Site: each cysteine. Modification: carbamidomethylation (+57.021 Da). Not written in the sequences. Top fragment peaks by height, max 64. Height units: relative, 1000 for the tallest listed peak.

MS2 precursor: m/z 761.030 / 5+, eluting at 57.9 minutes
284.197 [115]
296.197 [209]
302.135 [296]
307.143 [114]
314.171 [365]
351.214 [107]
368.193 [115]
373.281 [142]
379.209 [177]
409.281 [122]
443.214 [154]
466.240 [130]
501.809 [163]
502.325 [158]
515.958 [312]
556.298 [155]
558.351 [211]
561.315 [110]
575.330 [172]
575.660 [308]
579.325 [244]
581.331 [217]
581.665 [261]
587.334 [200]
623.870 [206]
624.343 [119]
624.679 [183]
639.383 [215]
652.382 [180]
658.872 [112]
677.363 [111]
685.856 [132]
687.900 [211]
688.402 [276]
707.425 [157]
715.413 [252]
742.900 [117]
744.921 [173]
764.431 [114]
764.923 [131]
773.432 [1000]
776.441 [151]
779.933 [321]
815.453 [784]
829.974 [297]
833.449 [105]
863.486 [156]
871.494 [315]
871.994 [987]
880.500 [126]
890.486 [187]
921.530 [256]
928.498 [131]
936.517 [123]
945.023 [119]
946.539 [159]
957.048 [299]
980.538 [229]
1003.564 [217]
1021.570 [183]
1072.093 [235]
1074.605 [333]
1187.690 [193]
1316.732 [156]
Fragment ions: 284.197 int(AVL), 296.197 int(PVV), 302.135 int(TEA), 314.171 int(LAE), 351.214 a4, 373.281 y3, 379.209 b4, 409.281 int(PVVL), 443.214 int(AEIE), 466.240 b5, 501.809 b10++, 502.325 y4, 515.958 b16+++, 558.351 b11++, 561.315 b6-H2O, 579.325 b6, 581.665 y15+++, 587.334 b18+++, 623.870 b12++, 639.383 y5, 652.382 b13++, 658.872 y11++, 687.900 b14++, 688.402 b14++ iso1, 707.425 b7, 715.413 y12++, 744.921 b15++, 764.431 b16-H2O++, 764.923 b16-NH3++, 773.432 b16++, 776.441 y6, 779.933 y13++, 815.453 y14++, 829.974 b17++, 863.486 y15-NH3++, 871.494 b18-H2O++, 871.994 y15++, 880.500 b18++, 890.486 y7, 921.530 y16++, 945.023 b19++, 957.048 y17++, 980.538 b20++, 1003.564 y8, 1021.570 y18++, 1072.093 y19++, 1074.605 y9, 1187.690 y10, 1316.732 y11
Sequences that fit:
1. GLAHSLKPVVLMGANGLTEAVLAEIEIALNHHELIK, 0.99
PTMs: none | Molecular formula: C171H286N46O49S | Calculated monoisotopic mass: 3800.1023 Da | Explained intensity: 84% | Order not shown by the fragments: G1-H4, P8-V10, L34-K36

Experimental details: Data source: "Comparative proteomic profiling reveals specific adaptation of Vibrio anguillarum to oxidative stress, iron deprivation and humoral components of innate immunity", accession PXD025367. The material is from Vibrio anguillarum. The study examines how the fish pathogen Vibrio anguillarum adapts its proteome to conditions mimicking vibriosis: growth phase, oxidative stress, iron limitation and exposure to salmon serum (complement). Cell pellets and secretomes were profiled by label-free proteomics. Peptides were generated by digestion with trypsin. MS instrument: Q Exactive | fragmentation: HCD.